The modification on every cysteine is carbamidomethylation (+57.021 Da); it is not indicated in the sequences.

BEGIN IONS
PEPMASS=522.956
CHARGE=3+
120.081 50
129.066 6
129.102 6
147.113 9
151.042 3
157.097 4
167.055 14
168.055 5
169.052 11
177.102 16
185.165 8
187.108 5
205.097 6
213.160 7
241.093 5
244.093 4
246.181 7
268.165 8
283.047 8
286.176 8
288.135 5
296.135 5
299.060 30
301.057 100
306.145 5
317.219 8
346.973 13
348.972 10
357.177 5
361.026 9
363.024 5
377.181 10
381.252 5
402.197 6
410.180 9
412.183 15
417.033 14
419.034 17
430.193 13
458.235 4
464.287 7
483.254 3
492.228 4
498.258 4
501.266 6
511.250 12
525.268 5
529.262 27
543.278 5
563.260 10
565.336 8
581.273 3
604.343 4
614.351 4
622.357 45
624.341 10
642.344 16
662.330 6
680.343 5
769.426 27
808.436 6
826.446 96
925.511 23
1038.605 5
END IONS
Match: AGDSVVLVGFGTFAVK
Confidence: very strong
Elemental formula: C73H115N17O21; Theoretical neutral mass: 1565.8453 Da; Explained intensity: 61%; From protein: DNA-binding protein HU-beta (hupB, P05384); Protein's organism: Pseudomonas aeruginosa; Residues the ladder does not order: A1-G2, S4-V5
Ion assignments: 147.11 = y(1), 246.18 = y(2), 317.22 = y(3), 464.29 = y(4), 565.34 = y(5), 622.36 = y(6), 769.43 = y(7), 826.45 = y(8), 925.51 = y(9), 1038.61 = y(10), 129.07 = b(2), 244.09 = b(3), 430.19 = b(5), 529.26 = b(6), 642.34 = b(7), 129.10 = y(1)-H2O, 604.34 = y(6)-H2O, 808.44 = y(8)-H2O, 412.18 = b(5)-H2O, 511.25 = b(6)-H2O, 624.34 = b(7)-H2O, 402.20 = a(5), 501.27 = a(6), 614.35 = a(7), 157.10 = internal-VG, 177.10 = internal-GF-CO, 185.17 = internal-VL-CO, 187.11 = internal-SV, 205.10 = internal-GF, 213.16 = internal-VL, 268.17 = internal-SVV-H2O, 286.18 = internal-SVV, 288.14 = internal-FGT-H2O, 306.15 = internal-FGT, 377.18 = internal-GTFA, 120.08 = imm(F)

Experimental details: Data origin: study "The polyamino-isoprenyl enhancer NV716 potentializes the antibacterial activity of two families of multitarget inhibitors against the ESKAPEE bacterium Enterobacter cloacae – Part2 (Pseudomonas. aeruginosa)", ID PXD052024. The material is from Pseudomonas aeruginosa BWHPSA046. Sample details: strain: PAO1; material: total cell lysate; extract: streptavidin enrichment of desthiobiotin-clicked proteins. The digestion used trypsin. Source instrument: Q Exactive Plus. The peak lists were processed by MaxQuant, which moves fragments of known charge to their 1+ m/z.